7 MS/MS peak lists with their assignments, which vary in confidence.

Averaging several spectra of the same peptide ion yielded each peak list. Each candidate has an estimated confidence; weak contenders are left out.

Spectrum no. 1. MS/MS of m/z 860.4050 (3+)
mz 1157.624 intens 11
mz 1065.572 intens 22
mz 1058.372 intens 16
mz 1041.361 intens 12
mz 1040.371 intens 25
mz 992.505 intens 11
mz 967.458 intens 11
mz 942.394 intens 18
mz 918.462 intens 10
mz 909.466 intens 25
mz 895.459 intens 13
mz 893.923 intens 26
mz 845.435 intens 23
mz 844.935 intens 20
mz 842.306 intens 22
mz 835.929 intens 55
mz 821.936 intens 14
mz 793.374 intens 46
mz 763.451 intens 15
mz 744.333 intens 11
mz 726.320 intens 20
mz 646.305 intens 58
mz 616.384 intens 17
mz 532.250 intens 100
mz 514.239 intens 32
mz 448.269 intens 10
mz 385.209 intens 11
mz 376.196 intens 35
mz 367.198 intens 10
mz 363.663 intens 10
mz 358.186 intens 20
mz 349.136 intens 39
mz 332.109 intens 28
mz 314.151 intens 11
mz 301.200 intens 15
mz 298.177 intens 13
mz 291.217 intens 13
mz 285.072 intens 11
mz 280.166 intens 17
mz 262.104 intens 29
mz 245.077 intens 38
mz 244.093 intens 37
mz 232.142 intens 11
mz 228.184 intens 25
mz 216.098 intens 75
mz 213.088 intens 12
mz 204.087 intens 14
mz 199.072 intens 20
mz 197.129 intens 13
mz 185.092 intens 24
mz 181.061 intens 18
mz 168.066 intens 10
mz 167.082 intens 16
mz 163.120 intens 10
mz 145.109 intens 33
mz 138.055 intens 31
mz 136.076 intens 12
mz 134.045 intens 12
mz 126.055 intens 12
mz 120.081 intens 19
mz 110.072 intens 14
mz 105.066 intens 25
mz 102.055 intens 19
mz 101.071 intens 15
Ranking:
1. (itraq4)-SGSSS(ph)PDSEITELK(itraq4)FPSISQD 55%
2. (itraq4)-SGSS(ph)SPDSEITELK(itraq4)FPSISQD 40%
Ions assigned for the leading candidate:
b5-H3PO4	532.250
internal-SQ	216.098
y6	646.305
y7	793.374
y3	349.136
y2-NH3	245.077
y2-H2O	244.093
b3	376.196
whole tag	145.109
y2	262.104
y3-NH3	332.109
b14 2+	893.923
b9-H2O	1040.371
internal-PS	185.092
b14-H3PO4 2+ M+1	845.435
b7	842.306
y8	1065.572
b14-H3PO4 2+	844.935
b3-H2O	358.186
immonium E	102.055
immonium F	120.081
internal-PSI-H2O	280.166
internal-TELK(itraq4)	616.384
internal-PS-H2O	167.082
b9	1058.372
immonium Q	101.071
internal-PSI	298.177
b9-H2O M+1	1041.361
internal-PD	213.088
y1	134.045
internal-PSIS	385.209
b15 2+	967.458
b1	232.142
b7-H3PO4	744.333
b15-H3PO4 2+	918.462

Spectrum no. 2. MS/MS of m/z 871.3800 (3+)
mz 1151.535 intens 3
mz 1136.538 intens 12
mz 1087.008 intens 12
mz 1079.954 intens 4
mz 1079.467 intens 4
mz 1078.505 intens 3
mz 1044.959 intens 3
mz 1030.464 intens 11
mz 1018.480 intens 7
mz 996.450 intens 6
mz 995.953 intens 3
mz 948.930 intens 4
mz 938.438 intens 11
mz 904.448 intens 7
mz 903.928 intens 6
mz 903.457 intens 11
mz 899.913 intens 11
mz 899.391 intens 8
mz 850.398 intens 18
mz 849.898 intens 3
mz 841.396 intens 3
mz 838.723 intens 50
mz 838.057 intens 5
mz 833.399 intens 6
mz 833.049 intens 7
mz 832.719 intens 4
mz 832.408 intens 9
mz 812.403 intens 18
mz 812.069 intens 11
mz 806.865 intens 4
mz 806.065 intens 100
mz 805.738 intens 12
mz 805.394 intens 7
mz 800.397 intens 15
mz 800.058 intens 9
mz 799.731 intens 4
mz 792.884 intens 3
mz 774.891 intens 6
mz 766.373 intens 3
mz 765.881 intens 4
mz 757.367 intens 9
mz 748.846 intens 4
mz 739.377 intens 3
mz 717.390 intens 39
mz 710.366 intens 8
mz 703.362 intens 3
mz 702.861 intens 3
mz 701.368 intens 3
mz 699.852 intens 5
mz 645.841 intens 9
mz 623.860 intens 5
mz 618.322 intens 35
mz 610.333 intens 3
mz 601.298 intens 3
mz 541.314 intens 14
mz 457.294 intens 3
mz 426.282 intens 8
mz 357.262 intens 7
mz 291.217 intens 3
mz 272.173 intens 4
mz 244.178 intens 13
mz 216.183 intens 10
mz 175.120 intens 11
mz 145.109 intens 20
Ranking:
1. (itraq4)-VLS(ph)DS(ph)EEEEK(itraq4)DADVPGTSTR 99%
Ions assigned:
precursor-H3PO4 3+	838.723
y7	717.390
y6	618.322
whole tag	145.109
b4-H3PO4	541.314
b1	244.178
y9	903.457
y1	175.120
y16-H3PO4 2+	938.438
a1	216.183
y11 2+	645.841
y8	832.408
y12 2+	710.366
b13-H3PO4 2+	899.391
b3-H3PO4	426.282
b2	357.262
y9 M+1	904.448
y10	1018.480
y13 2+	774.891
y8 M+1	833.399
y17-H3PO4 2+ M+1	996.450
y15 2+	903.928
y18-H3PO4 2+	1079.467
b14-H3PO4 2+	948.930
y18-H3PO4 2+ M+1	1079.954
y13-H2O 2+	765.881
b10-H3PO4 2+	748.846
y6-NH3	601.298
y13-NH3 2+	766.373
y17-H3PO4 2+	995.953
y12-H2O 2+	701.368

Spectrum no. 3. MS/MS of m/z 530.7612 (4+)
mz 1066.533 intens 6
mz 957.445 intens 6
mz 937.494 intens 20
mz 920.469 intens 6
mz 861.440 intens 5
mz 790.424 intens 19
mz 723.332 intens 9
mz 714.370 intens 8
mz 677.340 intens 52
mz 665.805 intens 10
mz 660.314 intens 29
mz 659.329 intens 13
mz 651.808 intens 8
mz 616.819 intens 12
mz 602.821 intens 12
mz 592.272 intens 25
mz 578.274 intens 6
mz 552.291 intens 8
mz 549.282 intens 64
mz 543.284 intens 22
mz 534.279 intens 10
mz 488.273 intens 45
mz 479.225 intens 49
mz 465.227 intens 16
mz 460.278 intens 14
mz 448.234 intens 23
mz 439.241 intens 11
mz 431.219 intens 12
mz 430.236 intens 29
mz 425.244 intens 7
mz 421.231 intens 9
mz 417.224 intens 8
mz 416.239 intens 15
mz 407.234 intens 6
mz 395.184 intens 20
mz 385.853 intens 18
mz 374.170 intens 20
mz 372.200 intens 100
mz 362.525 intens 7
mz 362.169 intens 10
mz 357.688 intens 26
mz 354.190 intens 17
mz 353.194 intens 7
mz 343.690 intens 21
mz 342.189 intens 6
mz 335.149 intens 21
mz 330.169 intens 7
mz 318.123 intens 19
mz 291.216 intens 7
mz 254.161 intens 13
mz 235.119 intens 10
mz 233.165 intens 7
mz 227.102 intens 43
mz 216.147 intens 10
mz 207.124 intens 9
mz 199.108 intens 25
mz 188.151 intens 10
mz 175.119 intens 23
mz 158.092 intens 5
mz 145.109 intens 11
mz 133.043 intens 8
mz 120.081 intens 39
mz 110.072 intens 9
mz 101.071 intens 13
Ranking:
1. (itraq4)-ASS(ph)PRPHPEFLQTLC(cam)R 75%
2. (itraq4)-AS(ph)SPRPHPEFLQTLC(cam)R 25%
Ions assigned for the leading candidate:
b3-H3PO4	372.200
y4	549.282
y5	677.340
b7 2+	479.225
internal-PRPH	488.273
internal-PE	227.102
immonium F	120.081
y5-NH3	660.314
b7-H3PO4 2+	430.236
b9 2+	592.272
internal-PE-CO	199.108
y3	448.234
y1	175.119
b9-H3PO4 2+	543.284
y2	335.149
internal-PEF	374.170
y7	937.494
b9 3+	395.184
y2-NH3	318.123
y6	790.424
y5-H2O	659.329
immonium Q	101.071
internal-PR	254.161
b10-H3PO4 2+	616.819
whole tag	145.109
b5 2+	362.169
a1	188.151
b1	216.147
b10 2+	665.805
internal-PH	235.119
internal-PH-CO	207.124
immonium H	110.072
b5	723.332
immonium C(cam)	133.043
internal-PRPHPE	714.370
y5-H2O 2+	330.169
b7	957.445
y7-NH3	920.469
y8	1066.533
y1-NH3	158.092

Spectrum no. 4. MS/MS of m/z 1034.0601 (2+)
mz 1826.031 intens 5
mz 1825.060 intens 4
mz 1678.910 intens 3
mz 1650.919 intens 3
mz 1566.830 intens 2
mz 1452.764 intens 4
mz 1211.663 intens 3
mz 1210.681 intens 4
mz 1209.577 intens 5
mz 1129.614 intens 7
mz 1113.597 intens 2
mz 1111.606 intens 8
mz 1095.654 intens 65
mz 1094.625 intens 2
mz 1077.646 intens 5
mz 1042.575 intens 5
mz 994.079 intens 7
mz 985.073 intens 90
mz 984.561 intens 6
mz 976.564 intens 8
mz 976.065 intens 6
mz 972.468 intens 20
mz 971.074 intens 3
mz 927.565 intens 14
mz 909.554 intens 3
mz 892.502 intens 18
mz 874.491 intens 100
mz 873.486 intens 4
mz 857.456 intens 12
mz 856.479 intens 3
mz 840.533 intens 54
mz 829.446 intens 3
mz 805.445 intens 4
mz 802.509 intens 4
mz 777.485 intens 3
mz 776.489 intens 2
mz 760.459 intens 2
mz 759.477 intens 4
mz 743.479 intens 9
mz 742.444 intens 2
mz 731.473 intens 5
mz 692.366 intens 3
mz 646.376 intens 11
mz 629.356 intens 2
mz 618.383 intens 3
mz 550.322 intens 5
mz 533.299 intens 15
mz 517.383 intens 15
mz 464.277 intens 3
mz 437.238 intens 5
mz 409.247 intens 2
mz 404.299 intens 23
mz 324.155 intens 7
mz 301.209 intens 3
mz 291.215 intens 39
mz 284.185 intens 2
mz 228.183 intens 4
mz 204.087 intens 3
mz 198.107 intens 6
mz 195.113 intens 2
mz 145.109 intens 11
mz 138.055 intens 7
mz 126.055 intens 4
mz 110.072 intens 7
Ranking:
1. (itraq4)-RYS(ph)LIDPASPPELLK(itraq4) 99%
Ions assigned:
b6-H3PO4	874.491
precursor-H3PO4 2+	985.073
y9	1095.654
y6	840.533
y1	291.215
y2	404.299
b6	972.468
y3	517.383
b3-H3PO4	533.299
y7	927.565
whole tag	145.109
b4-H3PO4	646.376
y5	743.479
b9-H3PO4	1129.614
internal-PPE	324.155
y9-H2O	1077.646
internal-PPEL	437.238
internal-PPELL	550.322
b9-H2O	1209.577
b8-H3PO4	1042.575
y10	1210.681
b12-H3PO4	1452.764
b1	301.209
y7-H2O	909.554
b2	464.277
internal-PP	195.113

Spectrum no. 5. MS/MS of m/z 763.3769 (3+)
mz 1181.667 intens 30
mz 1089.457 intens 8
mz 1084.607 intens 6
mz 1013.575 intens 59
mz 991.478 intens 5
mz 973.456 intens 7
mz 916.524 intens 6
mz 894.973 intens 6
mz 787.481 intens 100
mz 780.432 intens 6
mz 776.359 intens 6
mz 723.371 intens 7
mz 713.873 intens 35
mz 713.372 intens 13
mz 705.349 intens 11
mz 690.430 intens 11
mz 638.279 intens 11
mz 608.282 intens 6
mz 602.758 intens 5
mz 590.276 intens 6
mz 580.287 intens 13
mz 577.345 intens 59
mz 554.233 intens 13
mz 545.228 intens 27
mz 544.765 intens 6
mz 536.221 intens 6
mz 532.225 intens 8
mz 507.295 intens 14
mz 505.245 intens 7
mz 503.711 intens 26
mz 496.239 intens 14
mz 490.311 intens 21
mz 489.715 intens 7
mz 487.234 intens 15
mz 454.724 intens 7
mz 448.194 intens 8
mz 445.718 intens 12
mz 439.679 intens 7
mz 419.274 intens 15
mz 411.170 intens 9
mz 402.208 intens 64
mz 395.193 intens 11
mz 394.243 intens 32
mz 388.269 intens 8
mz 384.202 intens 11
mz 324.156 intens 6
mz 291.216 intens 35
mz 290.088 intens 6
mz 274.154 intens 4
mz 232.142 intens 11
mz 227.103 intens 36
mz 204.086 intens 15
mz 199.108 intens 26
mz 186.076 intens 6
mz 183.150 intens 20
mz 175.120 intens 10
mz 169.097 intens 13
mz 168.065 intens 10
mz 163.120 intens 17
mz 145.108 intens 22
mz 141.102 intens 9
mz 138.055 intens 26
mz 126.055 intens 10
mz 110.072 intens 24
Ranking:
1. (itraq4)-SST(ph)PSHGQTPAPEPISAQK(itraq4) 60%
2. (itraq4)-SS(ph)TPSHGQTPAPEPISAQK(itraq4) 25%
3. (itraq4)-SSTPS(ph)HGQTPAPEPISAQK(itraq4) 10%
Ions assigned for the leading candidate:
y6	787.481
b3-H3PO4	402.208
y4	577.345
y8	1013.575
internal-PE	227.103
y1	291.216
y6 2+	394.243
y10	1181.667
b9-H2O 2+	545.228
b8 2+	503.711
internal-TP	199.108
immonium H	110.072
whole tag	145.108
y3	490.311
y2	419.274
y8 2+	507.295
b9 2+	554.233
internal-PA	169.097
y5	690.430
b11 2+	638.279
b1	232.142
internal-PAPE	395.193
b6 2+	411.170
internal-PA-CO	141.102
b9-H2O	1089.457
b8-H3PO4 2+	454.724
b9-H3PO4 2+	505.245
b7 2+	439.679
internal-PSHGQT	608.282
y16 2+	894.973
y7	916.524
y9	1084.607
internal-PEP	324.156
b10 2+	602.758

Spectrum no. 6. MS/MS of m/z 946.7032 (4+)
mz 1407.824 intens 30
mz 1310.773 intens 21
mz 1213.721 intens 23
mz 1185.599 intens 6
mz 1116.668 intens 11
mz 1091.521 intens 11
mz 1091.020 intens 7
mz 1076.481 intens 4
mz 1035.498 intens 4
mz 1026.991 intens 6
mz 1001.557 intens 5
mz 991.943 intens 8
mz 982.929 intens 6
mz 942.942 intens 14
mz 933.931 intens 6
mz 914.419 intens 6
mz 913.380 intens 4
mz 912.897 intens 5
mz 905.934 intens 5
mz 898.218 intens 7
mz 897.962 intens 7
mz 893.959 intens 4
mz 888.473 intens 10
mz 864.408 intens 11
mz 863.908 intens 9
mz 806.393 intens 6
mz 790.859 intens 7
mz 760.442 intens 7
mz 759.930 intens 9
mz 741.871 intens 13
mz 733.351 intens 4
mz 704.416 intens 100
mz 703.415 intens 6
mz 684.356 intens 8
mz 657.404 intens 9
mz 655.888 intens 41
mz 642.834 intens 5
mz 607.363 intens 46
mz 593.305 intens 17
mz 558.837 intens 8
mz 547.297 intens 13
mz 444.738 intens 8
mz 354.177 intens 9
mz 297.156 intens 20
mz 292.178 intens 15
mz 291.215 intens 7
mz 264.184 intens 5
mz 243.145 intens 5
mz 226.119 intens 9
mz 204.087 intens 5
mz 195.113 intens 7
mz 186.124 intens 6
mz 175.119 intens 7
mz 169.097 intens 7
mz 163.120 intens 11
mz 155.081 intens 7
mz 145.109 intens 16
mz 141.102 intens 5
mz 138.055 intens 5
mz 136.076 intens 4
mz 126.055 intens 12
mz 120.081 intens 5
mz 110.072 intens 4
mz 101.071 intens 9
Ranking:
1. (itraq4)-FPVREDLS(ph)DVT(ph)DEDTGPAQPPPPSK(itraq4)LPGAFR 95%
Ions assigned:
y12 2+	704.416
y10 2+	607.363
y11 2+	655.888
y12	1407.824
y10	1213.721
y11	1310.773
internal-PAQ	297.156
b9-H3PO4 2+	593.305
whole tag	145.109
b1	292.178
y5	547.297
y9	1116.668
b6	888.473
internal-QP	226.119
y13-NH3 2+	759.930
internal-GPAQ	354.177
immonium Q	101.071
b6 2+	444.738
y9 2+	558.837
internal-PA	169.097
y13-NH3 2+ M+1	760.442
b12-H3PO4 2+	790.859
internal-PP	195.113
y1	175.119
internal-GP	155.081
b9-H3PO4	1185.599
b7	1001.557
internal-PA-CO	141.102
b10-H3PO4 2+	642.834
immonium F	120.081
a1	264.184
b14-H3PO4 2+	912.897
b11-H3PO4 2+	733.351

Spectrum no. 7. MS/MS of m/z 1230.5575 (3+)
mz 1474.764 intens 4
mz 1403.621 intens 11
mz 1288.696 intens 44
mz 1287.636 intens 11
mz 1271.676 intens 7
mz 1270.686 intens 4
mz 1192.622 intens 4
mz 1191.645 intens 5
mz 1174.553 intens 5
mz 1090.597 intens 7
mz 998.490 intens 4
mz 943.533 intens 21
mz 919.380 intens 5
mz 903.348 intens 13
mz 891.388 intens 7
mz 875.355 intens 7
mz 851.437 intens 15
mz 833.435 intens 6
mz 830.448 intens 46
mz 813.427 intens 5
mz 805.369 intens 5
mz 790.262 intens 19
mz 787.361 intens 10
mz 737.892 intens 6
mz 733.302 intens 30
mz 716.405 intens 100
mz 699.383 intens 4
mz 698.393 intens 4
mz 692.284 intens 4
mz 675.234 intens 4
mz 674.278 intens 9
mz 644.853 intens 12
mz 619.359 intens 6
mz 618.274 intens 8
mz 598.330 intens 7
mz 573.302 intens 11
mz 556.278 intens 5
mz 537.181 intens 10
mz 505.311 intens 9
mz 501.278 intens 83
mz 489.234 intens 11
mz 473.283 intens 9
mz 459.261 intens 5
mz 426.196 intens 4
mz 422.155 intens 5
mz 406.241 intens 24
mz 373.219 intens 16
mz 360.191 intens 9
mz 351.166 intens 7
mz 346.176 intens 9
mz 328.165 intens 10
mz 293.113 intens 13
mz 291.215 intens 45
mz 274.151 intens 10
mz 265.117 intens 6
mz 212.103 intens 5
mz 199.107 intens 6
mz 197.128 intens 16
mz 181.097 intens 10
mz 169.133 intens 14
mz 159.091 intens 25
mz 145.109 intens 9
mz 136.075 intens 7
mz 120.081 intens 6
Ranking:
1. (itraq4)-EVQPPSS(ph)PEDIPVY(ph)EEDWPTFLNPNVDK(itraq4) 65%
2. (itraq4)-EVQPPS(ph)SPEDIPVY(ph)EEDWPTFLNPNVDK(itraq4) 30%
3. (itraq4)-EVQPPS(ph)S(ph)PEDIPVYEEDWPTFLNPNVDK(itraq4) 5%
Ions assigned for the leading candidate:
y5	716.405
b3	501.278
y6	830.448
y1	291.215
y10	1288.696
immonium W	159.091
y2	406.241
y7	943.533
internal-PV	197.128
b2	373.219
b7-H3PO4	851.437
internal-PV-CO	169.133
y10 2+	644.853
b11	1403.621
internal-PTFLN	573.302
b1	274.151
internal-PT-H2O	181.097
internal-PTF-H2O	328.165
internal-PTF	346.176
y3	505.311
a3	473.283
whole tag	145.109
b4	598.330
immonium Y	136.075
y8	1090.597
y10-NH3	1271.676
y11 2+	737.892
immonium F	120.081
internal-PT	199.107
internal-NP	212.103
y6-NH3	813.427
y9	1191.645
internal-PTFL	459.261
y5-H2O	698.393
internal-PPSS(ph)PE	675.234
y10-H2O	1270.686
internal-PNVD	426.196
y5-NH3	699.383

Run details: Sampled organism(s): Mus musculus. Fragmentation used: HCD.